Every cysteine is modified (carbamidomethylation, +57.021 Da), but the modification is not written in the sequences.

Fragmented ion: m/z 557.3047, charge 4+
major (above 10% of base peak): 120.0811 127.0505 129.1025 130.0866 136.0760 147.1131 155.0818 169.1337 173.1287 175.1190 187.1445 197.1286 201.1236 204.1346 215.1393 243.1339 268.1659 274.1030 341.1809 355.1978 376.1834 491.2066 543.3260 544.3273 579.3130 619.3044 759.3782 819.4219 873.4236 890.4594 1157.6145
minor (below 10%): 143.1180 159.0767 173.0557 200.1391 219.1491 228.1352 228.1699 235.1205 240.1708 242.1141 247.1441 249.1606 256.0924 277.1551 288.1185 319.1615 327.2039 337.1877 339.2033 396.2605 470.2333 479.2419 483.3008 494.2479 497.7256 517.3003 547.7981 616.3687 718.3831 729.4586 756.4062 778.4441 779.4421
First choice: GDTITVKPVASPGIATVKDGN(deam)GK (near certain, 98%)
Chemical formula: C96H164N26O34
Calculated monoisotopic mass: 2225.1903 Da
Mass error: -0.3 ppm
Bond coverage: 12 of 22
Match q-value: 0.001
Fragment ions: 129.1025 is y1-H2O | 130.0866 is y1-NH3 | 147.1131 is y1 | 173.0557 is b2 | 204.1346 is y2 | 242.1141 is SPG internal | 256.0924 is b3-H2O | 268.1659 is PVA internal | 274.1030 is b3 | 319.1615 is y3 | 339.2033 is PGIA internal | 355.1978 is PVAS internal | 376.1834 is y4 | 396.2605 is KPVA internal | 491.2066 is y5 | 579.3130 is y12^2+ | 619.3044 is y6 | 756.4062 is y16^2+ | 819.4219 is y8 | 890.4594 is y9 | 1157.6145 is y12

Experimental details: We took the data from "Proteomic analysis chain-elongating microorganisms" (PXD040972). Recorded for this sample: organism: Clostridium kluyveri-dominated enrichment culture; material: cell pellet; medium: mineral medium. Proteins were cut into peptides with trypsin. The mass spectrometer used was Q Exactive, with HCD as the fragmentation method.